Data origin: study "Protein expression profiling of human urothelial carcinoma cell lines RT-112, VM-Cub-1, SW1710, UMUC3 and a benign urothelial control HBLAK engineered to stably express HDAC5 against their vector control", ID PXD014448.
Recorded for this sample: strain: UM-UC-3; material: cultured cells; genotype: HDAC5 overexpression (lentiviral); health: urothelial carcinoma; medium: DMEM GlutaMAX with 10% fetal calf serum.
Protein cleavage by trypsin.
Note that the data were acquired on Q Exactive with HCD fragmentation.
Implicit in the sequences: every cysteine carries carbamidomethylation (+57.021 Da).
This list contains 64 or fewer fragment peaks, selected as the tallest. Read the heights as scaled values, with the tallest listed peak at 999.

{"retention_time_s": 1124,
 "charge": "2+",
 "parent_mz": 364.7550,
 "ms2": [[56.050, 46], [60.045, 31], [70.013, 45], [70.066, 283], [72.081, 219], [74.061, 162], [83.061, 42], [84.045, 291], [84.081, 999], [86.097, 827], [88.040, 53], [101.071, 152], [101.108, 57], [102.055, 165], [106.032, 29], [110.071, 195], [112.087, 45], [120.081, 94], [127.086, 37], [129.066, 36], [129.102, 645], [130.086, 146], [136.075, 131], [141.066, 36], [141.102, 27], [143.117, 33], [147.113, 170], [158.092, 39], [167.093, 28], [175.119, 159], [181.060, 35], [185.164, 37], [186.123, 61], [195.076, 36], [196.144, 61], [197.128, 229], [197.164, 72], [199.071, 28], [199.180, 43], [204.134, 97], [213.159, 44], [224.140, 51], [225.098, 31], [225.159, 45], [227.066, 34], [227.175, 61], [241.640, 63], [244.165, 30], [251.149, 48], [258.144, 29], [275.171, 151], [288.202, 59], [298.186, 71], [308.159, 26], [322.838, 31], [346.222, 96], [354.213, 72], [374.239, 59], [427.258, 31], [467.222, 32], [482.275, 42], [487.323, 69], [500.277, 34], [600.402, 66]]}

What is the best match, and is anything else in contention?
- KLIVAGK (confidence 99%)

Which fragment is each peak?
84.08 immonium K-NH3
86.10 immonium L/I
129.10 y1-H2O
72.08 immonium V
147.11 y1
275.17 y3
130.09 y1-NH3
204.13 y2
487.32 y5
600.40 y6
186.12 y2-H2O
374.24 y4
101.11 a1
225.16 b2-NH3
244.17 y5(2+)
258.14 y3-NH3

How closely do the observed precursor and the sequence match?
-0.2 ppm, based on a calculated m/z of 364.7551.